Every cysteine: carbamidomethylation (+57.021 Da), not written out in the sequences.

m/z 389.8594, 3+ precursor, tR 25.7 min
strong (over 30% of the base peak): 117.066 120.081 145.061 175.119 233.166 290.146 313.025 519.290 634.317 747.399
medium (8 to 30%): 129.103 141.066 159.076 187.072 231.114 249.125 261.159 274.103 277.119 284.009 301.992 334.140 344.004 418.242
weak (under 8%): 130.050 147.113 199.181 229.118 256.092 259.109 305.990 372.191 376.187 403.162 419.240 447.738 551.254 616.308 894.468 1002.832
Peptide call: SGEFLDTKDR
ID confidence: secure
Also possible: -
Elemental formula: C49H78N14O19
Calculated mass: 1166.5568 Da
Precursor error: -0.3 ppm
Explained intensity: 80%
Backbone bonds with an ion: 8 of 9
Measured neutral mass: 1166.556 Da
Order taken from the database: S1-G2
Assigned peaks: y5 (634.317), b2 (145.061), Imm-F (120.081), y4 (519.290), y1 (175.119), a2 (117.066), y2 (290.146), internal FL-CO (233.166), y6 (747.399), internal GEF (334.140), internal GE (187.072), b3 (274.103), y3 (418.242), internal FL (261.159), internal EF-CO (249.125), internal EF (277.119), internal GE-CO (159.076), internal EF-H2O (259.109), y7^2 (447.738), y5-H2O (616.308), internal FLD (376.187), y7 (894.468), internal LD (229.118), b3-H2O (256.092), b4-H2O (403.162)

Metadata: The biological source of the sample is Homo sapiens. Method used for fragmentation: HCD.